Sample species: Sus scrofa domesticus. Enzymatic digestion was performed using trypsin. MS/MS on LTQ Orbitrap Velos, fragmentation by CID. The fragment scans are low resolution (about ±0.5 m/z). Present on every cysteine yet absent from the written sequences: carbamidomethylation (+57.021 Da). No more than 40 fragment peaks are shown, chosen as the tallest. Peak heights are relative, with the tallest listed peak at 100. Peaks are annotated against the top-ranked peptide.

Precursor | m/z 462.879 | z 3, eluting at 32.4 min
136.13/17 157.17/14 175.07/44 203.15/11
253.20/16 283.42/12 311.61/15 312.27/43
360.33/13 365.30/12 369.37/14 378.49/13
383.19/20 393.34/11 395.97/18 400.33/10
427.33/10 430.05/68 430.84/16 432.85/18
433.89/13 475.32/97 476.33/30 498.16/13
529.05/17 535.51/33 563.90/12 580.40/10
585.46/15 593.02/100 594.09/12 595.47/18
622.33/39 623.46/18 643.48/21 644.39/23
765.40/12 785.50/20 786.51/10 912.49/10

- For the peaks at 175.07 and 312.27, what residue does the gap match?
  A gap of 137.20 fits histidine (H), residue mass 137.06.

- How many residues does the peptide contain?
  Number of residues: 10.

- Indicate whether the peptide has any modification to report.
  No, none.

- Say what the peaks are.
  - 593.02: y8++
- 475.32: y3
- 175.07: y1
- 312.27: y2
- 622.33: y4
- 535.51: y7++
- 476.33: y3 M+1
- 643.48: y9++
- 785.50: y5
- 383.19: b6++
- 623.46: y4 M+1
- 136.13: imm(Y)
- 311.61: y6+++ or y4++
- 765.40: b6
- 203.15: b2
- 393.34: y5++
- 912.49: b7
- 786.51: y5 M+1

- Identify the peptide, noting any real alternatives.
  TTDHFYFYHR
Assignment confidence: 0.99

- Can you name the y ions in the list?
  y1, y2, y3, y4, y5, y7, y8 and y9.